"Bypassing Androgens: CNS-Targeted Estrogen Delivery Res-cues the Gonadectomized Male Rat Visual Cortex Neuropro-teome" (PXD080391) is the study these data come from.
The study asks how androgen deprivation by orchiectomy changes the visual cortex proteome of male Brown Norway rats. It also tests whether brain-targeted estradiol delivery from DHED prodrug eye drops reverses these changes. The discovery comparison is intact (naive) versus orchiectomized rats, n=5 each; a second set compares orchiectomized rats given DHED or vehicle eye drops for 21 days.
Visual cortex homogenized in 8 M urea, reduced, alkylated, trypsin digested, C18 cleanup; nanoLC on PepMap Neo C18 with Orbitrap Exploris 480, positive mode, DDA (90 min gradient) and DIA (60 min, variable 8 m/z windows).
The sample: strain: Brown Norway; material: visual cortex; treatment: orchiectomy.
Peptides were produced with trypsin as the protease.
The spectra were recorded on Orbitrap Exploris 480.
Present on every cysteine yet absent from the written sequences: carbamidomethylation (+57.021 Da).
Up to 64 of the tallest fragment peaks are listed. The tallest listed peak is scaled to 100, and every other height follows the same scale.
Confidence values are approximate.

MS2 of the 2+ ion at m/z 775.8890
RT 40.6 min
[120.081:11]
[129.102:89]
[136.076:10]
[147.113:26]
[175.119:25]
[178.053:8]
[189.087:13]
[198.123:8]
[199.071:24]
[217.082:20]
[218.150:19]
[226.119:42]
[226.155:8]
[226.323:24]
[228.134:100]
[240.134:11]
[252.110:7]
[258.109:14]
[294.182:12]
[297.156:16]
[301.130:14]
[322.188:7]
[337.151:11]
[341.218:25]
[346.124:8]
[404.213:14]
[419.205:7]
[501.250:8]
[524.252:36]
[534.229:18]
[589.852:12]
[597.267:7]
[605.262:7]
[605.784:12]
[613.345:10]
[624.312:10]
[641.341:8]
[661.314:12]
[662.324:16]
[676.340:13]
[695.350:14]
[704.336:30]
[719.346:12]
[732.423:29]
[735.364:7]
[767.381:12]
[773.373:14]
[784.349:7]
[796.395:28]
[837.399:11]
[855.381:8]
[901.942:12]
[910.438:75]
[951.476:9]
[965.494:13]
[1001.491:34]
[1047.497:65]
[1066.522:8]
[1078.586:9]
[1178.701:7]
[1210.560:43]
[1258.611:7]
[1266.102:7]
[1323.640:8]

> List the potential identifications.
#1 INIYHNTASNTFR [99%]

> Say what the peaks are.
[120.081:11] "imm F"
[129.102:89] "none"
[136.076:10] "imm Y"
[147.113:26] "none"
[175.119:25] "y1"
[178.053:8] "none"
[189.087:13] "none"
[198.123:8] "none"
[199.071:24] "none"
[217.082:20] "none"
[218.150:19] "none"
[226.119:42] "none"
[226.155:8] "none"
[226.323:24] "none"
[228.134:100] "b2"
[240.134:11] "none"
[252.110:7] "internal HN"
[258.109:14] "none"
[294.182:12] "none"
[297.156:16] "none"
[301.130:14] "internal YH"
[322.188:7] "y2"
[337.151:11] "none"
[341.218:25] "b3"
[346.124:8] "none"
[404.213:14] "none"
[419.205:7] "none"
[501.250:8] "none"
[524.252:36] "y9++"
[534.229:18] "none"
[589.852:12] "none"
[597.267:7] "y10-NH3++"
[605.262:7] "none"
[605.784:12] "y10++"
[613.345:10] "a5"
[624.312:10] "y5"
[641.341:8] "b5"
[661.314:12] "none"
[662.324:16] "y11++"
[676.340:13] "none"
[695.350:14] "y6"
[704.336:30] "none"
[719.346:12] "y12++"
[732.423:29] "none"
[735.364:7] "none"
[767.381:12] "prec-NH3++"
[773.373:14] "none"
[784.349:7] "none"
[796.395:28] "y7"
[837.399:11] "none"
[855.381:8] "none"
[901.942:12] "none"
[910.438:75] "y8"
[951.476:9] "none"
[965.494:13] "none"
[1001.491:34] "none"
[1047.497:65] "y9"
[1066.522:8] "none"
[1078.586:9] "none"
[1178.701:7] "none"
[1210.560:43] "y10"
[1258.611:7] "none"
[1266.102:7] "none"
[1323.640:8] "y11"

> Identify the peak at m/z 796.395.
That peak, m/z 796.395, is y7: the last 7 residues (TASNTFR), charge 1+.

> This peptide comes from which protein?
Ena/VASP-like protein (Evl, O08719), residues 42 to 54 (shared; other genes: 1).

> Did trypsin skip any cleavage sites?
Zero missed sites.